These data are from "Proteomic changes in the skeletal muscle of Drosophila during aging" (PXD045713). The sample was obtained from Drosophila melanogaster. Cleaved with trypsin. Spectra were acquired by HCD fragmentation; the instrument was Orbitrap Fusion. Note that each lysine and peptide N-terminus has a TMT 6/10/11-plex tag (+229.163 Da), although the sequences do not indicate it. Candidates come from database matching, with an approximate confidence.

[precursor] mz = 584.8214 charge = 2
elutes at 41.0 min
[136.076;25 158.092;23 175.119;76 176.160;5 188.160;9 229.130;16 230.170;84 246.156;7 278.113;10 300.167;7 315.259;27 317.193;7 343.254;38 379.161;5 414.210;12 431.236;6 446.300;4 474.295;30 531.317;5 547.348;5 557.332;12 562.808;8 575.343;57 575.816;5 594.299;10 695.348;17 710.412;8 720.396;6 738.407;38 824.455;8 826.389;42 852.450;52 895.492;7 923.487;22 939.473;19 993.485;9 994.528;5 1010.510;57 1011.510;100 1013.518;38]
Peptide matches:
* LMTYNAAR | 99%
Mods: only the fixed ones; Formula: C48[13C]4H86N13[15N]O14S; Monoisotopic mass: 1167.6273 Da; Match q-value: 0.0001
Fragment assignments: [(175.119, "y1"), (246.156, "y2"), (317.193, "y3"), (431.236, "y4"), (594.299, "y5"), (695.348, "y6"), (826.389, "y7"), (343.254, "b1"), (474.295, "b2"), (575.343, "b3"), (738.407, "b4"), (852.450, "b5"), (923.487, "b6"), (994.528, "b7"), (158.092, "y1-NH3"), (229.130, "y2-NH3"), (300.167, "y3-NH3"), (414.210, "y4-NH3"), (557.332, "b3-H2O"), (720.396, "b4-H2O"), (315.259, "a1"), (446.300, "a2"), (547.348, "a3"), (710.412, "a4"), (824.455, "a5"), (895.492, "a6"), (575.816, "p-H2O 2+"), (278.113, "int YN"), (379.161, "int TYN"), (136.076, "imm(Y)"), (230.170, "tag ion")]